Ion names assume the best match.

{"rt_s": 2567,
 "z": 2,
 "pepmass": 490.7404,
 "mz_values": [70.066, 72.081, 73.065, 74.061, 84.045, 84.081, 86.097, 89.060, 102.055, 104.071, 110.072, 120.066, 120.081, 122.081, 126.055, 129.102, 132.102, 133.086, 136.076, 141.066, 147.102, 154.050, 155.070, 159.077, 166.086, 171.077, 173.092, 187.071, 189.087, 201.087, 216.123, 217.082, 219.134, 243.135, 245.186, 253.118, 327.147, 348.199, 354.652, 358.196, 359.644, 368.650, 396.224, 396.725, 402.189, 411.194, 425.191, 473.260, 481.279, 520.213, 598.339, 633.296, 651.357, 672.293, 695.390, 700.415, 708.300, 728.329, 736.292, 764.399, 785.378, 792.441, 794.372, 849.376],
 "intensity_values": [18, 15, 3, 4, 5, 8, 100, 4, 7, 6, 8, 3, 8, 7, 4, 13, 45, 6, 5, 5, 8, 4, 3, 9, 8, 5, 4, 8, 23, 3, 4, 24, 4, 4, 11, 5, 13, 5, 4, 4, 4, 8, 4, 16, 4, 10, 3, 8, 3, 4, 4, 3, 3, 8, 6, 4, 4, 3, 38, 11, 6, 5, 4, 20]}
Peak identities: imm. L/I at 86.097; y1 at 132.102; b6 at 736.292; b2 at 217.082; a2 at 189.087; b7 at 849.376; y2 at 245.186; y6 at 764.399; b6^2+ at 368.650; b6-CH4SO at 672.293; imm. E at 102.055; b7-CH4SO at 785.378; imm. E-H2O at 84.045; b4 at 520.213; b6-H2O^2+ at 359.644; a6 at 708.300; internal-EL at 243.135; b7^2+ at 425.191
Likeliest peptide: SEM(ox)RSELL
Estimated probability: 80%
Other contenders: SEDRM(ox)TLL (15%)
Neutral mass: 979.466 Da

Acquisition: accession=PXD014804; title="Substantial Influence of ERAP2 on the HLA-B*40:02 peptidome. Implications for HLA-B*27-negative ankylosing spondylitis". Biological source: Homo sapiens. HLA class I peptides immunopurified from 1x10^9 cells with W6/32 antibody, eluted with 1% TFA, 5 kDa filtered; Reprosil C18-Aqua capillary column, 180 min 7-40% acetonitrile gradient, Q Exactive Plus data-dependent MS/MS. Recorded for this sample: strain: HMy2.C1R transfected with HLA-B*40:02; material: B lymphoblastoid cells; extract: HLA class I-bound peptides (W6/32 immunoaffinity, acid elution). Sample preparation did not include digestion with a protease. Fragmentation was done with HCD.